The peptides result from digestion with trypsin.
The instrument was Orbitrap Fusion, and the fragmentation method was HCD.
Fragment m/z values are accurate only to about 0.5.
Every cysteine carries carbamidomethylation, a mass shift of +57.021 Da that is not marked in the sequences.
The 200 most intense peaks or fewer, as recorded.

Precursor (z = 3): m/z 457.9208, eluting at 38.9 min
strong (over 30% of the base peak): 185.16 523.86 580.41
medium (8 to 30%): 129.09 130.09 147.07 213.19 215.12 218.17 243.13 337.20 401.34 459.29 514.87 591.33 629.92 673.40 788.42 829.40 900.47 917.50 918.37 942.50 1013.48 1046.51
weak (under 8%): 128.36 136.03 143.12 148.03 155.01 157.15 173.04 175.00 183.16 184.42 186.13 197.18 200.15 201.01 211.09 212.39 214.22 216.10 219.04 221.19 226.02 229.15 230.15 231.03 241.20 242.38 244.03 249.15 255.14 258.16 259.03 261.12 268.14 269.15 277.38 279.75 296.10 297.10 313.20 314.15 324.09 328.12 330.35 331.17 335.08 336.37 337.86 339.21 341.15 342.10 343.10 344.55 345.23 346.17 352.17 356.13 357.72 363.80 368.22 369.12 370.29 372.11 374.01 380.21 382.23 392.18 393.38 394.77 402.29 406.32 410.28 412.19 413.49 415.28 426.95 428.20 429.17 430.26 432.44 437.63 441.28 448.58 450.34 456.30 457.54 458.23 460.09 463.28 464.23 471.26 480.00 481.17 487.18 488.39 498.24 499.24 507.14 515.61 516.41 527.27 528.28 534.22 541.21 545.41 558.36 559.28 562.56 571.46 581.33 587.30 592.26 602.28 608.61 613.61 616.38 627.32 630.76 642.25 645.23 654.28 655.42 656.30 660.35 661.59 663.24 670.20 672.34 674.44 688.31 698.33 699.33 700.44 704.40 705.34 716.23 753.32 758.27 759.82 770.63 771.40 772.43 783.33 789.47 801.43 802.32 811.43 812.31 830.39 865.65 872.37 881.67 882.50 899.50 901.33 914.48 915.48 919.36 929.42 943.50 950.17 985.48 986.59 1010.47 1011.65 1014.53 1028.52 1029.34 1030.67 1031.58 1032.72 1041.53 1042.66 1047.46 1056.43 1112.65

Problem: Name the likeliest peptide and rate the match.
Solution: LVIEEDDRAIAK [very high]

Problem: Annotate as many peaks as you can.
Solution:
y(1): 147.07
y(2): 218.17
y(3): 331.17
y(5): 558.36
y(5)²⁺: 279.75
y(6): 673.40
y(6)²⁺: 337.20
y(7): 788.42
y(8): 917.50
y(9): 1046.51
y(9)²⁺: 523.86
y(10)²⁺: 580.41
y(11)²⁺: 629.92
b(2): 213.19
y(1)-H2O: 129.09
y(1)-NH3: 130.09
y(2)-H2O: 200.15
y(7)-NH3: 771.40
y(8)-H2O: 899.50
y(8)-NH3: 900.47
y(9)-H2O: 1028.52
y(9)-H2O²⁺: 514.87
a(2): 185.16
a(8): 942.50
y(5) M+1: 559.28
y(6) M+1: 674.44
y(7)-NH3 M+1: 772.43
y(7) M+1: 789.47
y(8)-NH3 M+1: 901.33
y(8) M+1: 918.37
y(9)-H2O M+1: 1029.34
y(9) M+1: 1047.46

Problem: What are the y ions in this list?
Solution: y1, y2, y3, y5, y6, y7, y8, y9, y10 and y11.